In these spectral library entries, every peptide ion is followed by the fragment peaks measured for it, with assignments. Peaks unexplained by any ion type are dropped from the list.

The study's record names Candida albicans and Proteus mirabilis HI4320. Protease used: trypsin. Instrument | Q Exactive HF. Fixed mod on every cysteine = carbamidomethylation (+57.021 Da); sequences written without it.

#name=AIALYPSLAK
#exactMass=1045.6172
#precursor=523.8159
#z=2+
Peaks
678.384 20 <y6>
515.321 48 <y5>
369.213 15 <internal-PSLA>
298.177 15 <internal-PSL>
280.164 15 <internal-PSL-H2O>
256.166 17 <b3>
201.125 9 <y2-NH3>
185.128 37 <b2>
185.092 11 <internal-PS>
157.134 100 <a2>
147.113 24 <y1>
136.076 42 <Y immonium>
130.087 14 <y1-NH3>
129.102 18 <y1-H2O>
How sure: 0.99